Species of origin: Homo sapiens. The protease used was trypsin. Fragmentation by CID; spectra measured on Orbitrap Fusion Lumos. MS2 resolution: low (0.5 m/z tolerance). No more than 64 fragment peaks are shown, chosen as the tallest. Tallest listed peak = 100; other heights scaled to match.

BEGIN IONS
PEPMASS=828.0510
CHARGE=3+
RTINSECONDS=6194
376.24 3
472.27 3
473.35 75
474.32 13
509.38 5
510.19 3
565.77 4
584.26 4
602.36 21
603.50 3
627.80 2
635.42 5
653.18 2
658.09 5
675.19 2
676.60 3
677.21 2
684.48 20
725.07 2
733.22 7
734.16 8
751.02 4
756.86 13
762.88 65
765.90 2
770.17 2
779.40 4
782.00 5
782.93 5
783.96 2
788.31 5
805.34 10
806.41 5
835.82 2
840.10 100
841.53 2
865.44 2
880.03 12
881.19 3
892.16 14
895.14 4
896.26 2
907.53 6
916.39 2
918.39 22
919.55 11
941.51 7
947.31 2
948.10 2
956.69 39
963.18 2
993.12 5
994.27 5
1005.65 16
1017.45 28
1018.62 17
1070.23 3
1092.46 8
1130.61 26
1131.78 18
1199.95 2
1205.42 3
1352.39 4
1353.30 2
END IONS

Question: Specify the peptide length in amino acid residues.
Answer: The peptide has 17 residues.

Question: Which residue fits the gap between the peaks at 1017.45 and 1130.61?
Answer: Taking the difference yields 113.16, in agreement with leucine or isoleucine (L/I), residue mass 113.08.

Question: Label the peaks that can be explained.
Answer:
376.24 y(1)
472.27 b(2)
473.35 y(2)
474.32 y(2) M+1
565.77 b(8)^2
602.36 y(3)
603.50 y(3) M+1
627.80 y(9)-H3PO4^2
676.60 y(9)^2
684.48 y(10)-H3PO4^2
733.22 y(10)^2
782.93 y(11)^2
788.31 y(5)
805.34 b(5)
806.41 b(5) M+1
892.16 b(14)-H3PO4^2
918.39 b(6)
919.55 b(6) M+1
956.69 b(15)-H3PO4^2
1005.65 b(15)^2 or y(15)^2
1017.45 b(7)
1018.62 b(7) M+1
1130.61 b(8)
1131.78 b(8) M+1
1352.39 y(9)
1353.30 y(9) M+1

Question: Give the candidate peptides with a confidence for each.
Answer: {"[TMT6plex]-LEDAFIVIS[Phospho]DS[Phospho]DGEEPK[TMT6plex]": 0.99}